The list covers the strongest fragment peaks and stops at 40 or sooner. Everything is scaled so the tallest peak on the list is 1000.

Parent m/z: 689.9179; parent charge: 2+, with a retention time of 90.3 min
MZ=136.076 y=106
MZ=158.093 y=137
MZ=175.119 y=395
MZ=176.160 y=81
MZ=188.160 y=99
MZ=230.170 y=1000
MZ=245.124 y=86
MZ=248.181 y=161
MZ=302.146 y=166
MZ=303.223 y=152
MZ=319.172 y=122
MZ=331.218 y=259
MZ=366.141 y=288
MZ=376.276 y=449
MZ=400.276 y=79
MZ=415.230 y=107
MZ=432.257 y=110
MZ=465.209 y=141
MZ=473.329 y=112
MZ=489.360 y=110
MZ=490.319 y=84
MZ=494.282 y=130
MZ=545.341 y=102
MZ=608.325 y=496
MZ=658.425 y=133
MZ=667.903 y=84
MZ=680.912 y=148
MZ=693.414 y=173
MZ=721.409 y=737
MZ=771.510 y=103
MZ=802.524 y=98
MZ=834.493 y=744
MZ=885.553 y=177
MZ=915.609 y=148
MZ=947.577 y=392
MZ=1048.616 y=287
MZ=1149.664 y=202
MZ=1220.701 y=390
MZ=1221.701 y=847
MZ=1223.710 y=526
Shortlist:
* (+229.16)-TYNLLLLGSR (confidence 0.99)
Modifications: a TMT 6/10/11-plex tag on the N-terminus
Calculated monoisotopic mass: 1377.8183 Da
Error: +2.1 ppm
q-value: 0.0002
Protein: Spondin-1 (fat-spondin, Q7KN04)
Location: 60-69
Precursor neutral mass: 1377.821 Da
Residues whose order the peaks leave open: G8-S9
Fragment assignments: 175.119 = y1; 319.172 = y3; 432.257 = y4; 545.341 = y5; 658.425 = y6; 771.510 = y7; 885.553 = y8; 1048.616 = y9; 331.218 = b1; 494.282 = b2; 608.325 = b3; 721.409 = b4; 834.493 = b5; 947.577 = b6; 158.093 = y1-NH3; 245.124 = y2-NH3; 302.146 = y3-NH3; 415.230 = y4-NH3; 303.223 = a1; 693.414 = a4; 680.912 = prec-H2O++; 136.076 = Imm-Y; 230.170 = whole tag

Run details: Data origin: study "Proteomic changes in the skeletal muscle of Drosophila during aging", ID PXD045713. Derived from Drosophila melanogaster. The enzyme used for digestion was trypsin. The peptide ions were fragmented by HCD; the mass spectrometer was Orbitrap Fusion.